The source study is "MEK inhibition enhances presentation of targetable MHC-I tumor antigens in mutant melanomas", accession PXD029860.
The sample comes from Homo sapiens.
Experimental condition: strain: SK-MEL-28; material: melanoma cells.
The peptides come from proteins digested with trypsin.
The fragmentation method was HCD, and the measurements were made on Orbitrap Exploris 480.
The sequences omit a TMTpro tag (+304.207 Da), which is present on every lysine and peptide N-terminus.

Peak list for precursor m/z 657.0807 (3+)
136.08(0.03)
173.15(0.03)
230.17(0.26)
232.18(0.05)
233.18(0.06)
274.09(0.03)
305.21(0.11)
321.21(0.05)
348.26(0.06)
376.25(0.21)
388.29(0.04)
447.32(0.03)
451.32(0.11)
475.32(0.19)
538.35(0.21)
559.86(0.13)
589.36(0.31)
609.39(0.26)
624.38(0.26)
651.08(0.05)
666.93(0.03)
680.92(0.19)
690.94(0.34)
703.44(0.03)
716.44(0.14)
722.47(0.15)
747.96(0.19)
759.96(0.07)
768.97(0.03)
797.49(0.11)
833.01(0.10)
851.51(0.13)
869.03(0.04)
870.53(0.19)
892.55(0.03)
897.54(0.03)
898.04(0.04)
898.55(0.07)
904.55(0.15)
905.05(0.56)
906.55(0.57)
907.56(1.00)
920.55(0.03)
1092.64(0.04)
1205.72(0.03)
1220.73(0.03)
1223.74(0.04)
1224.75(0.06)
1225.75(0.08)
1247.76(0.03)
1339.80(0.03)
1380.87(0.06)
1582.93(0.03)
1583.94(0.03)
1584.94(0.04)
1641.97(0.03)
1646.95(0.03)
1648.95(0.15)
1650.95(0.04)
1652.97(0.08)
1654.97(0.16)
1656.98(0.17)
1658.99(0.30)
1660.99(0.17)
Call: AVNPKEIASK (0.99)
PTMs: only the fixed ones
Chemical formula: C70[13C]21H156N16[15N]6O24
Mass error: +0.7 ppm
Explained intensity: 40%
Backbone bonds with an ion: 8 of 9
From protein: Structural maintenance of chromosomes protein 4 (SMC4, Q9NTJ3)
Residues: 1276-1285
Neutral mass: 1968.220 Da
Assignments:
305.21,intact tag
348.26,a1
376.25,b1
447.32,a2
451.32,y1
475.32,b2
538.35,y2
559.86,b5^2+
589.36,b3
609.39,y3
624.38,b6^2+
651.08,prec-H2O^3+
680.92,b7^2+
690.94,y7^2+
716.44,b8^2+
722.47,y4
747.96,y8^2+
759.96,b9^2+
797.49,y9^2+
851.51,y5
1247.76,b6
1380.87,y7